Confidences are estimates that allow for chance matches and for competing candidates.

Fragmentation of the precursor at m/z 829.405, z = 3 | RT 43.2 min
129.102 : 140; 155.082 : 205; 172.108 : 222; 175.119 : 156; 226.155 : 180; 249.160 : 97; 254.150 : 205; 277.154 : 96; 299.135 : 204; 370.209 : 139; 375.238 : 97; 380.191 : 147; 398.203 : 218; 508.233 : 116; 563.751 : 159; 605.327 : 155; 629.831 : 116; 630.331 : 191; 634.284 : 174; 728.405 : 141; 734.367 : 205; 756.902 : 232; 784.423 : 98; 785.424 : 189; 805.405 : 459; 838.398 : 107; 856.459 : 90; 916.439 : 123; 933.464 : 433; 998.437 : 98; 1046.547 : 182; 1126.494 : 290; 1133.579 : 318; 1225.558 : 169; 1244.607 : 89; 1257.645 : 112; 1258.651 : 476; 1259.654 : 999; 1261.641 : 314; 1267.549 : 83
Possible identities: {"VELH[Carbamidomethyl]NTSC[Carbamidomethyl]QVQSLQAETESLR": 0.40, "[Carbamidomethyl]-VELHNTSC[Carbamidomethyl]QVQSLQAETESLR": 0.15, "VE[Carbamidomethyl]LHNTSC[Carbamidomethyl]QVQSLQAETESLR": 0.10}
Positional isomers that this scan does not fully resolve.
Measured neutral mass: 2485.193 Da
Assignments (top candidate):
- 175.119: y1
- 375.238: y3
- 605.327: y5
- 734.367: y6
- 805.405: y7
- 933.464: y8
- 1046.547: y9
- 1133.579: y10
- 1261.641: y11
- 838.398: b7
- 998.437: b8
- 1126.494: b9
- 563.751: b9(2+)
- 1225.558: b10
- 916.439: y8-NH3
- 1244.607: y11-NH3

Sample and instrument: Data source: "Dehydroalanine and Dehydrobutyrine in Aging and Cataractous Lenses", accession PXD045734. The sample was prepared from Homo sapiens. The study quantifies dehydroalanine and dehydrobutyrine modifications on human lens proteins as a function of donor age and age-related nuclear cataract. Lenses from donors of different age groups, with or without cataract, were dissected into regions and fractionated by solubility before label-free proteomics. Sample details: material: lens fiber cells; extract: urea-insoluble fraction; lens region: cortex. Proteins were subjected to digestion with trypsin. These are HCD spectra acquired on Q Exactive.